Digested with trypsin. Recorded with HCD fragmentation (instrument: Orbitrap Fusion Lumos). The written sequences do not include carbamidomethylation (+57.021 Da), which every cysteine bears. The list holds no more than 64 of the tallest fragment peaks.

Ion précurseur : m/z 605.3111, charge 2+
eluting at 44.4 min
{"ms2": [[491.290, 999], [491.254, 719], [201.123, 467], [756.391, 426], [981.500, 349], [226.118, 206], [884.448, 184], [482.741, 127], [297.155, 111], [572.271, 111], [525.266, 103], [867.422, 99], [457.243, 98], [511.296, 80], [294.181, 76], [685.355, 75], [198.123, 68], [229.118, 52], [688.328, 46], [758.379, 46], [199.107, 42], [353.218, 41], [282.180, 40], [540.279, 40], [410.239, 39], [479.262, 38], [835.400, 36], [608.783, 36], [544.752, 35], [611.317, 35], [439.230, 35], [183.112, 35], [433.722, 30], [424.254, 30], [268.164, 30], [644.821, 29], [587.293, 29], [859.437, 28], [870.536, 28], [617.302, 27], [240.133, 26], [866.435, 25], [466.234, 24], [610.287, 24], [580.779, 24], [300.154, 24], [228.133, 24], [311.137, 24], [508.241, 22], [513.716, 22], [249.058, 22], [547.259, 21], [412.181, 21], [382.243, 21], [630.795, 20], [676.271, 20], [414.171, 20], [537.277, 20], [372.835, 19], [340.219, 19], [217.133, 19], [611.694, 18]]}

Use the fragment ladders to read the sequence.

For precursor m/z 605.3111 and charge 2+: neutral mass 1208.608 Da.

y ladder, starting at 19.018 for water plus a proton, read from the C-terminus:
y2 294.181: +275.163 = maybe F + K; order not shown
y3 457.243: +163.062 = Y
y4 572.271: +115.028 = D
y5 685.355: +113.084 = L/I
y6 756.391: +71.036 = A
y7 884.448: +128.057 = Q
y8 981.500: +97.052 = P
Gap between the last y ion and the whole peptide (MH+): 228.11 = maybe D + L/I, or E + V; order not shown

In the b series, reading runs from the N-terminus and begins at a proton (1.007):
b2 229.118: +228.111 = maybe D + L/I, or E + V, or M + P; order not shown
b? 525.266: +296.148 = unidentified residues

Together the steps give [228.111 Da]PQALDY[275.163 Da], with each open stretch written as its mass. I and L are not distinguished.

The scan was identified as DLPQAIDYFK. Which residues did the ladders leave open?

228.111 Da is DL, whose residues add up to 228.111.
275.163 Da is FK, whose residues add up to 275.163.
The peptide's calculated mass is 1208.608 Da.

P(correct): 99%
Fragment matches: internal PQ-CO 198.12, a2 201.12, internal PQ 226.12, b2 229.12, y2 294.18, internal PQA 297.16, internal AID 300.15, internal YF 311.14, internal LPQA 410.24, y7-H2O++ 433.72, y3-H2O 439.23, y3 457.24, y8-NH3++ 482.74, y8++ 491.25, b5-NH3 508.24, b5 525.27, y4 572.27, y5 685.36, internal PQAIDY 688.33, y6 756.39, y7-H2O 866.44, y7-NH3 867.42, y7 884.45, y8 981.50